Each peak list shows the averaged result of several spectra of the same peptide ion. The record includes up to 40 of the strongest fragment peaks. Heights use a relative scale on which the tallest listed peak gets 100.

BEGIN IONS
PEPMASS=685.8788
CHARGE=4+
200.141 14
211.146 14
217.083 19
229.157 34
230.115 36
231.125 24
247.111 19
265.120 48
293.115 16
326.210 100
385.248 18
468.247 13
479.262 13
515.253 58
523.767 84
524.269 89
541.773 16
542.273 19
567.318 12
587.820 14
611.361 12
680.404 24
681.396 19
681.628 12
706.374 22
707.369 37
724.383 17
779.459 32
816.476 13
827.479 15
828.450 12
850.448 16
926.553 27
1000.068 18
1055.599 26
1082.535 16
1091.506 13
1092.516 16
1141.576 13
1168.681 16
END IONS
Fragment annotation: a2 265.120; y2-17 229.157; y8 926.553; y9 1055.599; y18(2+) 1000.068; b6-18 724.383; y10 1168.681; b2 293.115; b8-18(2+) 468.247; b13(3+) 479.262; p-17(4+) 681.628
Sequence: EYLAKHPNQALGLHLEGPWLNLVK - 0.90
Modified residues: none
Chemical formula: C128H198N34O33
Backbone bonds with an ion: 6 of 23
Residues whose order the peaks leave open: E1-Y2, L3-H6, P7-L13, G17-K24

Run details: The origin of the sample is Escherichia coli. Fragmentation technique: HCD.